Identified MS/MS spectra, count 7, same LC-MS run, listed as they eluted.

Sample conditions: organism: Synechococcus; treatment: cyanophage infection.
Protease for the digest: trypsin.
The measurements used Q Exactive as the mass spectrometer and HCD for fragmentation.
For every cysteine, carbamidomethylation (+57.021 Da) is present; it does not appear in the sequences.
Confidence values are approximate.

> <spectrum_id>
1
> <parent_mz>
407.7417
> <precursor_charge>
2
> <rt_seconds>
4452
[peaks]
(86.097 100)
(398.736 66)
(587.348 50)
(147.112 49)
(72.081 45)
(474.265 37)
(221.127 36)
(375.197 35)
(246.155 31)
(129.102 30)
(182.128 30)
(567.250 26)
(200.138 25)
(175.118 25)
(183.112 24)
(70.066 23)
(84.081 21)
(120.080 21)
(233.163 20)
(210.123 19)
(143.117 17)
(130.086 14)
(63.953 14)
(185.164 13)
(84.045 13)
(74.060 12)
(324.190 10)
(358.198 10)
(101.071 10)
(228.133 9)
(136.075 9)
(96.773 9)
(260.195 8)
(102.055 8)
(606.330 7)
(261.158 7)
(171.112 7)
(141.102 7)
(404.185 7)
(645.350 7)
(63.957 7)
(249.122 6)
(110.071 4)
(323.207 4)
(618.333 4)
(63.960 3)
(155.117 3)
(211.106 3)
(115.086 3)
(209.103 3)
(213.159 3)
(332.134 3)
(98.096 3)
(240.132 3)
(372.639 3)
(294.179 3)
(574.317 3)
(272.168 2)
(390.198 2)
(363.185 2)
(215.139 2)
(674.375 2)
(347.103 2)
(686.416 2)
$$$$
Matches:
1) QVLVEAR 99%
Mods: none
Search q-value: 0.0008
Annotation:
m/z 72.081: immonium V
m/z 84.045: immonium E-H2O
m/z 86.097: immonium L/I
m/z 101.071: a1
m/z 102.055: immonium E
m/z 175.118: y1
m/z 185.164: int. VL-CO
m/z 200.138: a2
m/z 210.123: b2-H2O
m/z 211.106: b2-NH3
m/z 213.159: int. VL
m/z 228.133: b2
m/z 246.155: y2
m/z 294.179: y5^2
m/z 323.207: b3-H2O
m/z 324.190: b3-NH3
m/z 375.197: y3
m/z 398.736: parent-H2O^2
m/z 474.265: y4
m/z 587.348: y5
m/z 686.416: y6

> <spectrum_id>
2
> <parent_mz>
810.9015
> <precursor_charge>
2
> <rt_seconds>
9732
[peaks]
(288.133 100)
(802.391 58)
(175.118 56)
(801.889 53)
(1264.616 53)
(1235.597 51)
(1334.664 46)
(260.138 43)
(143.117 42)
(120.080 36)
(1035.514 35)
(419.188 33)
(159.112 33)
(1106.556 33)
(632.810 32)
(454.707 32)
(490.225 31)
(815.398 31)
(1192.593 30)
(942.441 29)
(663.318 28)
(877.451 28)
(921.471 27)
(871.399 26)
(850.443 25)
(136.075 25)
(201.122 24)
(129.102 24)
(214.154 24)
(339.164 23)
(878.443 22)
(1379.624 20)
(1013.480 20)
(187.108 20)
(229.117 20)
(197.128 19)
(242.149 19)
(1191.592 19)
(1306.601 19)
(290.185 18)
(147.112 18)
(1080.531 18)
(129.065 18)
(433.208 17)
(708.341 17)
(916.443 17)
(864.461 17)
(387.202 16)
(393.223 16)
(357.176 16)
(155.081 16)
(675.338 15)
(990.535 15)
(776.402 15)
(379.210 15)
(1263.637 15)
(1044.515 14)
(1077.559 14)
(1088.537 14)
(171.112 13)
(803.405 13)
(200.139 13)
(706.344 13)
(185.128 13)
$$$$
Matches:
1) QLDPSSEESVVAGFR 90%
Mods: none
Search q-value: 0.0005
Annotation:
m/z 120.080: immonium F
m/z 175.118: y1
m/z 214.154: a2
m/z 242.149: b2
m/z 339.164: b3-H2O
m/z 357.176: b3
m/z 379.210: y3
m/z 632.810: y12^2
m/z 801.889: parent-H2O^2
m/z 802.391: parent-H2O^2 13C
m/z 864.461: y8
m/z 1080.531: y10
m/z 1264.616: y12
Looks chimeric with: SVGNANSLTINWTSR/2 at m/z 810.41, with b2 187.108, y5 663.318, y6 776.402, y7 877.451, y8 990.535, y9 1077.559

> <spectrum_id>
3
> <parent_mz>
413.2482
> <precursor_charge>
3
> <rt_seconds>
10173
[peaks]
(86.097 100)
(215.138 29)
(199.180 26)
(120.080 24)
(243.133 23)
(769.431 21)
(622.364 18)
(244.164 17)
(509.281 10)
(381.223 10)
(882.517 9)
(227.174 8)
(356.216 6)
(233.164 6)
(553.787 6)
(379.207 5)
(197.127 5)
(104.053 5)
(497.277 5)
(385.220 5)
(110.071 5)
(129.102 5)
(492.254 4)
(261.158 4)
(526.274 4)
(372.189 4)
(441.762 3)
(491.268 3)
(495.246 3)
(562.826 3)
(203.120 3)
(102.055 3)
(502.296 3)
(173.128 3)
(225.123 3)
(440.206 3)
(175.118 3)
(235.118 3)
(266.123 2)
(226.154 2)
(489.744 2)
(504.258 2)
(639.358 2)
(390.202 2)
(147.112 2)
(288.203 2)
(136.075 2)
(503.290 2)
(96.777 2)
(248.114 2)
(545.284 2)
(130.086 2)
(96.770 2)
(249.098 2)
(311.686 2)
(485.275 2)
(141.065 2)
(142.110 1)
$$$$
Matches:
1) ILELFLQHPK 99%
Mods: none
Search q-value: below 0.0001
Annotation:
m/z 86.097: immonium L/I
m/z 102.055: immonium E
m/z 110.071: immonium H
m/z 120.080: immonium F
m/z 129.102: y1-H2O
m/z 130.086: y1-NH3
m/z 147.112: y1
m/z 199.180: a2
m/z 215.138: int. LE-CO
m/z 225.123: int. LE-H2O
m/z 226.154: y2-H2O
m/z 227.174: b2
m/z 233.164: int. LF-CO
m/z 235.118: int. HP
m/z 243.133: int. LE
m/z 244.164: y2
m/z 261.158: int. LF
m/z 266.123: int. QH
m/z 311.686: y5^2
m/z 356.216: b3
m/z 372.189: int. ELF-H2O
m/z 379.207: int. LQH
m/z 381.223: y3
m/z 385.220: y6^2
m/z 390.202: int. ELF
m/z 441.762: y7^2
m/z 491.268: y4-H2O
m/z 492.254: y4-NH3
m/z 497.277: y8-H2O^2
m/z 509.281: y4
m/z 526.274: int. FLQH
m/z 562.826: y9^2
m/z 622.364: y5
m/z 769.431: y6
m/z 882.517: y7

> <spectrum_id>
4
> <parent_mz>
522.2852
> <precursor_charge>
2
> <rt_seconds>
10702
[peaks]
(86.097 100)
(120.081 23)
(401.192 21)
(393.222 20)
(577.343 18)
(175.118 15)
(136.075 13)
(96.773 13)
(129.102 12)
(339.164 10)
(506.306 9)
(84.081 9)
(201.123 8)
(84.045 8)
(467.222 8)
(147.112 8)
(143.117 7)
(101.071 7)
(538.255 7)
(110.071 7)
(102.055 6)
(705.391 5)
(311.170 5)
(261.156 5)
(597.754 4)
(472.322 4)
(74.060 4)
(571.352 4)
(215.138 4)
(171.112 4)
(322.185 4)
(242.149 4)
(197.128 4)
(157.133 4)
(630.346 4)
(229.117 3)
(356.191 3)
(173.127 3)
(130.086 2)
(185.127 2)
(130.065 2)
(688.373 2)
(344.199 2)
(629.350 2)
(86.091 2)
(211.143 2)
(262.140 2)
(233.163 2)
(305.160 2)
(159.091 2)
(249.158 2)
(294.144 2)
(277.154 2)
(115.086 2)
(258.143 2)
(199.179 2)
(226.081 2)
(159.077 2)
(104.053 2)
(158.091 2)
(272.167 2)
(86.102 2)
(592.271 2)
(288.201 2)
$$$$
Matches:
1) (pyro)-QNLQAIAFR 99%
Mods: cyclisation to pyroglutamate on the N-terminus
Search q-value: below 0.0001
Annotation:
m/z 84.045: a1
m/z 86.097: immonium L/I
m/z 101.071: immonium Q
m/z 120.081: immonium F
m/z 157.133: int. AI-CO
m/z 158.091: y1-NH3
m/z 175.118: y1
m/z 185.127: int. AI
m/z 226.081: b2
m/z 242.149: int. LQ
m/z 305.160: y2-NH3
m/z 311.170: a3
m/z 322.185: y2
m/z 339.164: b3
m/z 356.191: int. NLQ
m/z 393.222: y3
m/z 467.222: b4
m/z 506.306: y4
m/z 538.255: b5
m/z 577.343: y5
m/z 688.373: y6-NH3

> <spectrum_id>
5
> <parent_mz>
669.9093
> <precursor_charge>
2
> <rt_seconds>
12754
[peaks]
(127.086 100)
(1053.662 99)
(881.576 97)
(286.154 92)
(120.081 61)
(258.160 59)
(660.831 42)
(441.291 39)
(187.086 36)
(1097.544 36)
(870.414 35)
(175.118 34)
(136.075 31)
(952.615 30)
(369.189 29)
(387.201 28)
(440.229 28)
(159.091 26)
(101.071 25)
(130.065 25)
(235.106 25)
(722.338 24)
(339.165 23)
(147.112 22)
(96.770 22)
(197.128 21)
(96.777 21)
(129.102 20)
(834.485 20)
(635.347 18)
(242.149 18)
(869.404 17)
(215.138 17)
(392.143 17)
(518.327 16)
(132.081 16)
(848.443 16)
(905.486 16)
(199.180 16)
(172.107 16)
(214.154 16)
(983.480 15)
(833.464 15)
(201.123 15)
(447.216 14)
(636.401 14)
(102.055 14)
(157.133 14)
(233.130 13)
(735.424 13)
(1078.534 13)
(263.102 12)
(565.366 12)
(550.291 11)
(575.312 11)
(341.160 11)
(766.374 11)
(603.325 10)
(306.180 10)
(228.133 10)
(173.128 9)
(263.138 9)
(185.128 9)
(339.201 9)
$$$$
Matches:
1) VWTAPIQLLAVK 90%
Mods: none
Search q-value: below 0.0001
Annotation:
m/z 101.071: immonium Q
m/z 129.102: y1-H2O
m/z 147.112: y1
m/z 159.091: immonium W
m/z 258.160: a2
m/z 286.154: b2
m/z 339.201: int. PIQ
m/z 369.189: b3-H2O
m/z 387.201: b3
m/z 440.229: b4-H2O
m/z 441.291: y8^2
m/z 518.327: y10-H2O^2
m/z 565.366: int. PIQLL
m/z 636.401: int. PIQLLA
m/z 881.576: y8
m/z 952.615: y9
m/z 1053.662: y10

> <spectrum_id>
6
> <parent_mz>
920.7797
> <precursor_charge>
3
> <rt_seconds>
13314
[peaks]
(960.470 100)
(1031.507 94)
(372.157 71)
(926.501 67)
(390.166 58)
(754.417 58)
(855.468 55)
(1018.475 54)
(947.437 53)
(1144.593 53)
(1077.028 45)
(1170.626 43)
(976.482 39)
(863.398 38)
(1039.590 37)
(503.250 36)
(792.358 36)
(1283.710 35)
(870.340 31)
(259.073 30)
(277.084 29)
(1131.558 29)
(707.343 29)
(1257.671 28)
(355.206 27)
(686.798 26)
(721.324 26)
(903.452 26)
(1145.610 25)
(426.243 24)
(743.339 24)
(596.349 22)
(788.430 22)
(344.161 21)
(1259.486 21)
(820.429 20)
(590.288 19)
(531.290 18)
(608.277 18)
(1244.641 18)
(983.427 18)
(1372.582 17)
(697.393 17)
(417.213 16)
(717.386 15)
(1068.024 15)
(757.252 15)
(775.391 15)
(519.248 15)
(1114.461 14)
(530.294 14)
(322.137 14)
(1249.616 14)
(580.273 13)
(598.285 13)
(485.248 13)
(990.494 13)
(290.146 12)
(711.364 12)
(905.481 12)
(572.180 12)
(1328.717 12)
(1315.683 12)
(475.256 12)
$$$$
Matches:
1) NHADVAVLTSPDQYSSVLAAMAESAGR 90%
Mods: none
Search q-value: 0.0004
Annotation:
m/z 519.248: y5
m/z 590.288: y6
m/z 608.277: b6
m/z 707.343: b7
m/z 721.324: y7
m/z 792.358: y8
m/z 820.429: b8
m/z 863.398: y9
m/z 903.452: b9-H2O
m/z 976.482: y10
m/z 990.494: b10-H2O
m/z 1018.475: y20-H2O^2
m/z 1068.024: y21-H2O^2
m/z 1077.028: y21^2
m/z 1249.616: y13
Looks chimeric with: YISYALLAGDASVLDDR/2 at m/z 921.47, with y2 290.146, b5 598.285, b6 711.364, y7 775.391, y9 947.437, y11 1131.558, y12 1244.641, y13 1315.683

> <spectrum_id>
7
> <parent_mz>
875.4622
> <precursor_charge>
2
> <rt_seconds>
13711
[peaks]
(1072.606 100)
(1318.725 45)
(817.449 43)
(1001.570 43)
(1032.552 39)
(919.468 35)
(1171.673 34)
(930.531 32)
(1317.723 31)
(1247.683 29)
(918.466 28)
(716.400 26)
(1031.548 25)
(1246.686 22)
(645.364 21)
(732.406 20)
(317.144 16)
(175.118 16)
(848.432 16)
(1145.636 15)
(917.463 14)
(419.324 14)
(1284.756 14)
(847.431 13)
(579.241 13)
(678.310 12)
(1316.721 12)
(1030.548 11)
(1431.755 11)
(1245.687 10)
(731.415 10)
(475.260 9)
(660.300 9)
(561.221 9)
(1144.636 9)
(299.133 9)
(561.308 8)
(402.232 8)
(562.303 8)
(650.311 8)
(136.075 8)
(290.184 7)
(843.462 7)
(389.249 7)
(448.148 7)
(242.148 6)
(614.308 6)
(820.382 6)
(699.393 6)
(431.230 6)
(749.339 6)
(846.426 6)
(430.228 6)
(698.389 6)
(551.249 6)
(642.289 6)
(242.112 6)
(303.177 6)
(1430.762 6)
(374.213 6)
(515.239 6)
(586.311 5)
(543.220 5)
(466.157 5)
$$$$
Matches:
1) SSGSM(ox)LVAALTAGLTAAGR 99%
Mods: oxidation on M5
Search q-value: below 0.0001
Annotation:
m/z 175.118: y1
m/z 242.148: int. VAA
m/z 303.177: y3
m/z 374.213: y4
m/z 431.230: int. M(ox)LVA
m/z 448.148: b5-H2O
m/z 466.157: b5
m/z 475.260: y5
m/z 551.249: a6
m/z 579.241: b6
m/z 614.308: b7-CH4SO
m/z 645.364: y7
m/z 650.311: a7
m/z 660.300: b7-H2O
m/z 678.310: b7
m/z 698.389: y8-H2O
m/z 716.400: y8
m/z 749.339: b8
m/z 817.449: y9
m/z 820.382: b9
m/z 843.462: parent-CH4SO^2
m/z 930.531: y10
m/z 1001.570: y11
m/z 1072.606: y12
m/z 1171.673: y13
m/z 1284.756: y14